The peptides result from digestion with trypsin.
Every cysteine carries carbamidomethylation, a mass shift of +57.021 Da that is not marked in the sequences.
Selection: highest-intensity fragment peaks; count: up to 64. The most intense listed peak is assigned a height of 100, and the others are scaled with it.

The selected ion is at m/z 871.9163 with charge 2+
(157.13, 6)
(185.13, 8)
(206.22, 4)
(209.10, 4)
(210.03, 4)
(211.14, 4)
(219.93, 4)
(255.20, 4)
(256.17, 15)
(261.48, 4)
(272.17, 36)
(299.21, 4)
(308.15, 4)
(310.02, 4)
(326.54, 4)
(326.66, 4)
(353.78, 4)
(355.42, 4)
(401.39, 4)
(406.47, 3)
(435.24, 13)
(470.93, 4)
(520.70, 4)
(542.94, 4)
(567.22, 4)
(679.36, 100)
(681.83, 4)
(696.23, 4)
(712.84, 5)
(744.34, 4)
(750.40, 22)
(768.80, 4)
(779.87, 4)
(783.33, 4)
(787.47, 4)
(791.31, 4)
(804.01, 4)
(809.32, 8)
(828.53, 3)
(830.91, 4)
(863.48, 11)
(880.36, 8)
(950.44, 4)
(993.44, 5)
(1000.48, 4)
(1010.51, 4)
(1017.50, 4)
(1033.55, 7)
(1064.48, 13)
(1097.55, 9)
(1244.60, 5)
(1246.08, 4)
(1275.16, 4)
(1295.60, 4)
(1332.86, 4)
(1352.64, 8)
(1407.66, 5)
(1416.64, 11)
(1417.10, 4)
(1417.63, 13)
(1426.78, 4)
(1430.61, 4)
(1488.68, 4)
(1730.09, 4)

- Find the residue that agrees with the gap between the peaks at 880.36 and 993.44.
  Subtraction gives 113.08, which matches the residue mass of leucine or isoleucine (L/I) (113.08).

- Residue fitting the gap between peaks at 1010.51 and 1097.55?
  The spacing comes out at 87.04. That corresponds to serine (S), residue mass 87.03.

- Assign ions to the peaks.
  [(272.17, "y2 +PR"), (435.24, "y3 +Y"), (679.36, "y5 +PF"), (750.40, "y6 +A"), (863.48, "y7 +L"), (1010.51, "y8 +M[+15.9949]"), (1097.55, "y9 +S"), (1416.64, "y12 +GDM[+15.9949]"), (744.34, "y13++ +A"), (185.13, "b2 +AL"), (256.17, "b3 +A"), (880.36, "b9"), (993.44, "b10 +L"), (1064.48, "b11 +A"), (1033.55, "y9-CH4SO"), (1352.64, "y12-CH4SO"), (1000.48, "b11-CH4SO"), (1244.60, "b13-CH4SO"), (1407.66, "b14-CH4SO"), (157.13, "a2"), (1417.63, "y12 isotope")]

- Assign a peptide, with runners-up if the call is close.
  ALAAGDM[+15.9949]SM[+15.9949]LAPFYPR, confident

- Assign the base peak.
  What appears at m/z 679.36 is y5, namely the last 5 residues (PFYPR), charge 1+.